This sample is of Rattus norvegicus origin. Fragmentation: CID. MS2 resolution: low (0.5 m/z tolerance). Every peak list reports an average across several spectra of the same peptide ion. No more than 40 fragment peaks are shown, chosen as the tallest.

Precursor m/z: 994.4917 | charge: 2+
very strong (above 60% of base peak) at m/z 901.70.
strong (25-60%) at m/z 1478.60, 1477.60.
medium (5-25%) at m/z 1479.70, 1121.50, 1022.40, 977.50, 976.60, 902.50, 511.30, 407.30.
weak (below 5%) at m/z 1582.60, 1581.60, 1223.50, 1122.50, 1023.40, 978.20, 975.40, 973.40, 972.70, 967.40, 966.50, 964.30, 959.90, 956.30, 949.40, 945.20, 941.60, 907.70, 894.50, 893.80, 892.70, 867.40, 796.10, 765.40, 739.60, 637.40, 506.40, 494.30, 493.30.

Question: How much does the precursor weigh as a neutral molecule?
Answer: Subtract 1.00728 from the m/z and multiply the result by 2: 1986.969 Da.

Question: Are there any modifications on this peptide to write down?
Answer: Yes, specifically carbamidomethylation on C7.

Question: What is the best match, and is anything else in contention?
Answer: VSPNLPC[Carbamidomethyl]VVQEGAMVMTR, 99%

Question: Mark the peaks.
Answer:
- 407.30: y3
- 493.30: b5-H2O
- 494.30: b5-NH3
- 506.40: y4
- 511.30: b5
- 637.40: y5
- 739.60: y13++
- 765.40: y7
- 796.10: y14++
- 867.40: b8
- 894.50: y8
- 901.70: y16++
- 945.20: y17++
- 949.40: b9-NH3
- 966.50: b9
- 967.40: b9 isotope
- 1022.40: y9
- 1023.40: y9 isotope
- 1121.50: y10
- 1122.50: y10 isotope
- 1223.50: b11
- 1477.60: y13
- 1478.60: y13 isotope
- 1581.60: b15
- 1582.60: b15 isotope

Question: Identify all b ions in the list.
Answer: b5, b8, b9, b11 and b15.

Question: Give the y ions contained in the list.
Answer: y3, y4, y5, y7, y8, y9, y10, y13, y14, y16 and y17.

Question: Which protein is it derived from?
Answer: Pyrroline-5-carboxylate reductase 3 (Pycr3, Q5PQJ6), residues 123 to 140.

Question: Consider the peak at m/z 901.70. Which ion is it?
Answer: m/z 901.70: y16++, the last 16 residues (PNLPCVVQEGAMVMTR), charge 2+.